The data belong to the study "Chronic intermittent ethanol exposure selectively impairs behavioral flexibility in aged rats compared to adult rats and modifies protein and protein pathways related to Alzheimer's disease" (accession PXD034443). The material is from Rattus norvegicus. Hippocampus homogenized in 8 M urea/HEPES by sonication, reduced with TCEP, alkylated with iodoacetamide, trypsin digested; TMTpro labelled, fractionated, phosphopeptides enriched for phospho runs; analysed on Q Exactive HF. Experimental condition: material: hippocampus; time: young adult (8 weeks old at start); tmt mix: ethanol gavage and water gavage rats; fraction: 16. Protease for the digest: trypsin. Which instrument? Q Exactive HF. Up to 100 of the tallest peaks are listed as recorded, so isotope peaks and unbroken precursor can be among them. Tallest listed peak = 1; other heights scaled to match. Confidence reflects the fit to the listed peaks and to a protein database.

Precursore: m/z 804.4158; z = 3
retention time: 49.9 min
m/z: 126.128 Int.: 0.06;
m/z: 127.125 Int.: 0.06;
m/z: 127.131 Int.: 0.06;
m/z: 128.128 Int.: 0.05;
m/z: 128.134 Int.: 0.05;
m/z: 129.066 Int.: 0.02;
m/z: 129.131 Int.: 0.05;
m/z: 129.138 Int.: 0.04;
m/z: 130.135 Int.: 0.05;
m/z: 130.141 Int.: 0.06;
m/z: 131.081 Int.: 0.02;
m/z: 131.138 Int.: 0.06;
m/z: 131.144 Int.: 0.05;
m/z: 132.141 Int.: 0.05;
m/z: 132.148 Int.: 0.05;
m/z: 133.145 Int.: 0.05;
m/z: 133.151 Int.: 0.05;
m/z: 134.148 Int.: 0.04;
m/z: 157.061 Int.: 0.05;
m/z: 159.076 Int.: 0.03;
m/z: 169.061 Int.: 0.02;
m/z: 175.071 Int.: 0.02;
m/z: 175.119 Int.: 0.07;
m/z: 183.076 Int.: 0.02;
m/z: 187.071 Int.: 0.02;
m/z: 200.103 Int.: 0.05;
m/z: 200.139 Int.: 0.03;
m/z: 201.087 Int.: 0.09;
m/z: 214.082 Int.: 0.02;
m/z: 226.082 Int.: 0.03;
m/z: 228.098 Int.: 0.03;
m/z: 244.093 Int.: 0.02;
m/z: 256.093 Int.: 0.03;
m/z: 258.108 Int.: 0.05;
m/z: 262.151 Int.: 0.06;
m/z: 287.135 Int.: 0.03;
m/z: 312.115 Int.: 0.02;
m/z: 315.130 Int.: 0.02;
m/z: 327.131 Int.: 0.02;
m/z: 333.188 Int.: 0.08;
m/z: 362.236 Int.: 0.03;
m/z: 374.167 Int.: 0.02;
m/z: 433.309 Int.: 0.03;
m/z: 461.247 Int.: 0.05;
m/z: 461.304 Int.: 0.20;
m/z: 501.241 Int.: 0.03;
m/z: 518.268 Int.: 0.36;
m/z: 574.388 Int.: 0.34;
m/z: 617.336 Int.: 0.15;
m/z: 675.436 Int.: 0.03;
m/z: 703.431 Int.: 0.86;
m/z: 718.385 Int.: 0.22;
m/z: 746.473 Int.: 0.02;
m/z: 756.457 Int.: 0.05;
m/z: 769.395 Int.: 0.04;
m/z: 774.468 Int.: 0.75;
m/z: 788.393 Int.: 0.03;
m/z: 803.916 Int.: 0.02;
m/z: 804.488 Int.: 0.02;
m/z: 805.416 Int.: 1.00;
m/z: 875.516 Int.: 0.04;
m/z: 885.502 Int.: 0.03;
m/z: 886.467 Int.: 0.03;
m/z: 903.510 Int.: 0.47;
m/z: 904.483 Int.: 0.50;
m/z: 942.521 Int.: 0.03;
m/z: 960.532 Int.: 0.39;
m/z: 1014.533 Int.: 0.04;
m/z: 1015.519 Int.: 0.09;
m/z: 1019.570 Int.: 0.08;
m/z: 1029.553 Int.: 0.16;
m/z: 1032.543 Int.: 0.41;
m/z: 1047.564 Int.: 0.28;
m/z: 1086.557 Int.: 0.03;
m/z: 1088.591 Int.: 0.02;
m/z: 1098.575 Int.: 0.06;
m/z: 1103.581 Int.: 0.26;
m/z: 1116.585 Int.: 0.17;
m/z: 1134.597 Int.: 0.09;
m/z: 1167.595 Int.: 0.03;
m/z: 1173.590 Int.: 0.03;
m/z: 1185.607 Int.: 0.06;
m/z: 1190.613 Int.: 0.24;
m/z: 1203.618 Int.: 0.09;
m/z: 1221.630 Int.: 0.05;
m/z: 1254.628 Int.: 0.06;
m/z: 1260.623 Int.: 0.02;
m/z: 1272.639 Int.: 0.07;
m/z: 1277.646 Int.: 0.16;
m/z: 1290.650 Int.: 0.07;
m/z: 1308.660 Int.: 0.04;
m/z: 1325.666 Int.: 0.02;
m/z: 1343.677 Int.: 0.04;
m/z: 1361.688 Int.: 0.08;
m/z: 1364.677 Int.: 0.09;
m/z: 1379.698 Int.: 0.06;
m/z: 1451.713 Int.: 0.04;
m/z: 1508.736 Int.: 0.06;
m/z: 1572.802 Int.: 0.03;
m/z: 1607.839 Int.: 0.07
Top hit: [+304.2071]-GVLEAEGSSSSAQVSTVGQASR, probability 99%
PTMs: a TMTpro tag on the N-terminus
Theoretical neutral mass: 2410.2261 Da
Intensity explained: 83%
Precursor neutral mass: 2410.226 Da
Order not fixed by the main ion series: V14-S15
Ions assigned: 175.119 is y1 +R, 262.151 is y2 +S, 333.188 is y3 +A, 461.247 is y4 +Q, 518.268 is y5 +G, 617.336 is y6 +V, 718.385 is y7 +T, 904.483 is y9 +VS, 1032.543 is y10 +Q, 1103.581 is y11 +A, 1190.613 is y12 +S, 1277.646 is y13 +S, 1364.677 is y14 +S, 1451.713 is y15 +S, 1508.736 is y16 +G, 362.236 is b1 +[+304.2071]-G, 461.304 is b2 +V, 574.388 is b3 +L, 703.431 is b4 +E, 774.468 is b5 +A, 903.510 is b6 +E, 960.532 is b7 +G, 1047.564 is b8 +S, 1134.597 is b9 +S, 1221.630 is b10 +S, 1308.660 is b11 +S, 1379.698 is b12 +A, 501.241 is y5-NH3, 788.393 is y8-NH3, 886.467 is y9-H2O, 1014.533 is y10-H2O, 1015.519 is y10-NH3, 1086.557 is y11-NH3, 1173.590 is y12-NH3, 1260.623 is y13-NH3, 756.457 is b5-H2O, 885.502 is b6-H2O, 942.521 is b7-H2O, 1029.553 is b8-H2O, 1116.585 is b9-H2O, 1203.618 is b10-H2O, 1290.650 is b11-H2O, 1361.688 is b12-H2O, 433.309 is a2, 675.436 is a4, 746.473 is a5, 875.516 is a6, 1019.570 is a8, 131.081 is internal SA-CO, 157.061 is internal SS-H2O, 159.076 is internal SA, 169.061 is internal EG-H2O, 175.071 is internal SS, 183.076 is internal EA-H2O, 187.071 is internal EG, 200.103 is internal AQ, 201.087 is internal EA, 258.108 is internal AEG, 287.135 is internal SAQ, 374.167 is internal SSAQ, 126.128 is tag reporter, 127.125 is tag reporter, 127.131 is tag reporter, 128.128 is tag reporter, 128.134 is tag reporter, 129.131 is tag reporter, 129.138 is tag reporter, 130.135 is tag reporter, 130.141 is tag reporter, 131.138 is tag reporter, 131.144 is tag reporter, 132.141 is tag reporter, 132.148 is tag reporter, 133.145 is tag reporter, 133.151 is tag reporter, 134.148 is tag reporter